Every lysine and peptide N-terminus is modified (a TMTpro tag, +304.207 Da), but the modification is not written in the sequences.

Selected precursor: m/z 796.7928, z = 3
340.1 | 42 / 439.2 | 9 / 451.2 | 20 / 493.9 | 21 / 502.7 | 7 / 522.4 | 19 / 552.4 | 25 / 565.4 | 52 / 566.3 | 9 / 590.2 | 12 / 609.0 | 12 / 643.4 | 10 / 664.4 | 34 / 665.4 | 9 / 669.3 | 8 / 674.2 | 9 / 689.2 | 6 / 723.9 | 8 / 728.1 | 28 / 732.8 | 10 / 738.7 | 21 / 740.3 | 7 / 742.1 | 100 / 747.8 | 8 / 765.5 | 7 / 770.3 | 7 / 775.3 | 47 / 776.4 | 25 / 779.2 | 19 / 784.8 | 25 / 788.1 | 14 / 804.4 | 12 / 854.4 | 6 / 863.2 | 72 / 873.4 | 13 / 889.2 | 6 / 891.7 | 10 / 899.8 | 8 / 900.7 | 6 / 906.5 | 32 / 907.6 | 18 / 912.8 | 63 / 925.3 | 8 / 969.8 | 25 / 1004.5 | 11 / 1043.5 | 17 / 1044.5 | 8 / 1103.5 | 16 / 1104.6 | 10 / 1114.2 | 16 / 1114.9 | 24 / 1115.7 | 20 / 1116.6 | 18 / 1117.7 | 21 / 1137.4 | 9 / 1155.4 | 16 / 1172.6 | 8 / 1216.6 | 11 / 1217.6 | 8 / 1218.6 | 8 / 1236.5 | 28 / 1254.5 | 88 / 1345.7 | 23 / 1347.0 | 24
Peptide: GLDVDSLVIEHIQ[Deamidated]VNK
Match confidence: high
Molecular formula: C94[13C]14H180N22[15N]4O33 | Calculated monoisotopic mass: 2387.3557 Da | Explained intensity: 51% | Cleavages seen: 11 of 15 | From protein: Large ribosomal subunit protein uL22 (Rpl17, Q9CPR4) | Location: 106-121 | Protein's organism: Mus musculus | Observed mass: 2387.357 Da | Order not fixed by the main ion series: G1-D3, S6-L7, I12-Q13
Explained peaks: 451.2 -> y1+, 502.7 -> b7++, 522.4 -> y6++, 552.4 -> b8++, 565.4 -> y2+, 566.3 -> y2+ isotope, 590.2 -> b3+, 609.0 -> b9++, 643.4 -> y8++, 664.4 -> y3+, 665.4 -> y3+ isotope, 689.2 -> b4+, 732.8 -> b11-H2O++, 740.3 -> y10-H2O++, 742.1 -> b11++, 804.4 -> b5+, 863.2 -> b13++, 873.4 -> b6-H2O+, 899.8 -> y13++, 906.5 -> y5+, 907.6 -> y5+ isotope, 912.8 -> b14++, 1004.5 -> b7+, 1043.5 -> y6+, 1044.5 -> y6+ isotope, 1103.5 -> b8+, 1104.6 -> b8+ isotope, 1172.6 -> y7+, 1216.6 -> b9+, 1217.6 -> b9+ isotope, 1345.7 -> b10+

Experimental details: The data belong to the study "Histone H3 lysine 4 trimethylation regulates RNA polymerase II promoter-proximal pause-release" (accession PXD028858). Sample source (organism): Mus musculus. Sample conditions: strain: E14 embryonic stem cells, DPY30-mAID; material: cells; extract: immunoprecipitate; mixed conditions: vehicle (DMSO) 0 h and auxin 8 h; anti-RNA polymerase II and IgG control pull-downs. Protease for the digest: trypsin. Data were collected with CID fragmentation on Orbitrap Fusion Lumos. Fragment masses are of low resolution, good to about 0.5 m/z.